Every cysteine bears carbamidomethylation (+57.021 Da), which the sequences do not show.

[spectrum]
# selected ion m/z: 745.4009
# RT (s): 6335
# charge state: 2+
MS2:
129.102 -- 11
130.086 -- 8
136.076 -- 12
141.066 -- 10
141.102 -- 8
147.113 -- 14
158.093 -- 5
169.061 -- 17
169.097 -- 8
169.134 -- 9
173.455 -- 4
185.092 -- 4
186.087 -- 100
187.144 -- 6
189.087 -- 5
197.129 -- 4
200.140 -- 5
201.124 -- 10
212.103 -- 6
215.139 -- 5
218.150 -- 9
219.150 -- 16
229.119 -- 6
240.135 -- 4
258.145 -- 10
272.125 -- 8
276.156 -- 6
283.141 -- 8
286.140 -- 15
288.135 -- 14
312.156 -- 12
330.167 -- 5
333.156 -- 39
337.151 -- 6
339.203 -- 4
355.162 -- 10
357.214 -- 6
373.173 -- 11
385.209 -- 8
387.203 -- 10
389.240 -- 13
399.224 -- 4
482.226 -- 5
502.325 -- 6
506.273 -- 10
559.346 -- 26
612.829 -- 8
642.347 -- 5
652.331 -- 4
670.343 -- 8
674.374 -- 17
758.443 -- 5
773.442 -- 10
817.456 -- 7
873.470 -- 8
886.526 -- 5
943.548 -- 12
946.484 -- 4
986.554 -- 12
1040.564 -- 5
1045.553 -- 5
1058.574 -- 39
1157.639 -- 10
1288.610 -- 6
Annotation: 129.102 [y1-H2O], 130.086 [y1-NH3], 147.113 [y1], 158.093 [a2], 169.061 [b2-NH3], 186.087 [b2], 258.145 [y2-H2O], 272.125 [int VDG], 276.156 [y2], 286.140 [int DGL], 333.156 [b3], 385.209 [int VDGL], 389.240 [y3], 399.224 [int DGLL], 502.325 [y4], 559.346 [y5], 674.374 [y6], 773.442 [y7], 886.526 [y8], 943.548 [y9], 1040.564 [y10-H2O], 1058.574 [y10], 1157.639 [y11]
Ranked matches:
- ANFVDGLVDGLLEK, near certain, 99%
Modifications: none
Elemental formula: C67H108N16O22
Precursor mass error: +3.2 ppm
Share of listed intensity explained: 56%
Bonds covered: 12 of 13
Species: Fusobacterium nucleatum
Precursor neutral mass: 1488.787 Da

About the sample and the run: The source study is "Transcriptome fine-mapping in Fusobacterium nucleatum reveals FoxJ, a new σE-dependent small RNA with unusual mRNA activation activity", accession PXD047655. Sample source (organism): Fusobacterium nucleatum subsp. nucleatum ATCC 23726. Experimental condition: strain: ATCC 23726; material: cells; genome: NZ_CP028109.1. Proteins were subjected to digestion with trypsin. Which instrument and fragmentation? Orbitrap Fusion and HCD.